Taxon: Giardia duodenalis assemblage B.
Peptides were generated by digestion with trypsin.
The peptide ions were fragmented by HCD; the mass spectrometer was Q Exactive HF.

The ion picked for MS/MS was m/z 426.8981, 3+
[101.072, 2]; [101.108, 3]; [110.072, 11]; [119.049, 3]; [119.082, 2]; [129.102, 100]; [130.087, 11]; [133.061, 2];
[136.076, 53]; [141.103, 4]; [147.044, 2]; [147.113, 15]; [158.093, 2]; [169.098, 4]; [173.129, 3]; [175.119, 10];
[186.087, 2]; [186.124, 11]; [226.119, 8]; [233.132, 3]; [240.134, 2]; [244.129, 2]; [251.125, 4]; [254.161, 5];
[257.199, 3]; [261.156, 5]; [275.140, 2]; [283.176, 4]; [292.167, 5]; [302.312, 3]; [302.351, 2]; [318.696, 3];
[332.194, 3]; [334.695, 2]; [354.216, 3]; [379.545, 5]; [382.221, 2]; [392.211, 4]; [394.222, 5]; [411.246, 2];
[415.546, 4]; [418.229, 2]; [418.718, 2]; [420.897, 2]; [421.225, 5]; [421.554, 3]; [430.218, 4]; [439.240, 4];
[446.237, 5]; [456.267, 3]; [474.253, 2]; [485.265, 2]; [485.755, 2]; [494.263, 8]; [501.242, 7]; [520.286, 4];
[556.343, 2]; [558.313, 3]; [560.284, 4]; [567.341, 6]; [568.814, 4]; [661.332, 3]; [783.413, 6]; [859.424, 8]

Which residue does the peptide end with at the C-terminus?
K = lysine.

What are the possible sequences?
YKKPTTNNANK
Match probability: 99%
Other contenders: -

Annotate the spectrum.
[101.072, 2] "?"; [101.108, 3] "immonium K"; [110.072, 11] "?"; [119.049, 3] "?"; [119.082, 2] "?"; [129.102, 100] "y1-H2O+"; [130.087, 11] "y1-NH3+"; [133.061, 2] "?";
[136.076, 53] "immonium Y"; [141.103, 4] "?"; [147.044, 2] "?"; [147.113, 15] "y1+"; [158.093, 2] "?"; [169.098, 4] "?"; [173.129, 3] "?"; [175.119, 10] "?";
[186.087, 2] "?"; [186.124, 11] "?"; [226.119, 8] "?"; [233.132, 3] "?"; [240.134, 2] "?"; [244.129, 2] "y2-NH3+"; [251.125, 4] "?"; [254.161, 5] "?";
[257.199, 3] "?"; [261.156, 5] "y2+"; [275.140, 2] "b2-NH3+"; [283.176, 4] "?"; [292.167, 5] "b2+"; [302.312, 3] "?"; [302.351, 2] "?"; [318.696, 3] "?";
[332.194, 3] "y3+"; [334.695, 2] "?"; [354.216, 3] "?"; [379.545, 5] "?"; [382.221, 2] "?"; [392.211, 4] "?"; [394.222, 5] "?"; [411.246, 2] "?";
[415.546, 4] "?"; [418.229, 2] "?"; [418.718, 2] "?"; [420.897, 2] "prec-H2O+++"; [421.225, 5] "prec-NH3+++"; [421.554, 3] "?"; [430.218, 4] "y8++"; [439.240, 4] "?";
[446.237, 5] "y4+"; [456.267, 3] "?"; [474.253, 2] "b8++"; [485.265, 2] "y9-H2O++"; [485.755, 2] "y9-NH3++"; [494.263, 8] "y9++"; [501.242, 7] "?"; [520.286, 4] "?";
[556.343, 2] "?"; [558.313, 3] "y10++"; [560.284, 4] "y5+"; [567.341, 6] "?"; [568.814, 4] "?"; [661.332, 3] "y6+"; [783.413, 6] "?"; [859.424, 8] "y8+"
Probably mixed in: RPQGKPAGKPGKPNDR, 4+, precursor 426.49. Ions: y1+ at 175.119, b2+ at 254.161, b3+ at 382.221, b4+ at 439.240, y4+ at 501.242, b5+ at 567.341, y7+ at 783.413